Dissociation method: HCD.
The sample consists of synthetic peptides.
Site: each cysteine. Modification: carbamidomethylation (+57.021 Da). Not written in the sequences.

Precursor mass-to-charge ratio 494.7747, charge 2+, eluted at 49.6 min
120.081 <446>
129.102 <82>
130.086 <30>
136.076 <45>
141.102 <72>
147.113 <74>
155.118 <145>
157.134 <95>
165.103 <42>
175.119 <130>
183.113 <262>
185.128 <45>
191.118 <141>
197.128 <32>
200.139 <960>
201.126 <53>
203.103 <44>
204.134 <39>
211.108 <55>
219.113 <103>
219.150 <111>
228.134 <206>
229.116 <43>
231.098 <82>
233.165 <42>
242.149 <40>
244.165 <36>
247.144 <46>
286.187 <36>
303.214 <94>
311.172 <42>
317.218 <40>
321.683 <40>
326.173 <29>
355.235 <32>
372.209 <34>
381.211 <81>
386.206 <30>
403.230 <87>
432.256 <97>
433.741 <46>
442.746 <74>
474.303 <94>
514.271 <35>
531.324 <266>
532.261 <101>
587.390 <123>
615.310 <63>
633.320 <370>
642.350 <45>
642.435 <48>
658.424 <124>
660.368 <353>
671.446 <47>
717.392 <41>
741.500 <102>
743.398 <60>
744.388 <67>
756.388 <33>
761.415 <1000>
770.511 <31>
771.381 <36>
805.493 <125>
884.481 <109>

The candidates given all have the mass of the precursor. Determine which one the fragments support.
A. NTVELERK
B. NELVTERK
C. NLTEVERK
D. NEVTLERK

Choice C (NLTEVERK). b and y ions that find a matching peak: 3 for A, 3 for B, 8 for C and 3 for D.

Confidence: 0.99
Identified fragments:
129.102 → y1-H2O
130.086 → y1-NH3
147.113 → y1
200.139 → a2
203.103 → TE-CO internal
211.108 → b2-NH3
228.134 → b2
229.116 → EV internal
231.098 → TE internal
286.187 → y2-NH3
303.214 → y2
311.172 → b3-H2O
321.683 → y5-H2O++
372.209 → y6-H2O++
381.211 → y6++
432.256 → y3
531.324 → y4
642.350 → y5-H2O
660.368 → y5
743.398 → y6-H2O
744.388 → y6-NH3
761.415 → y6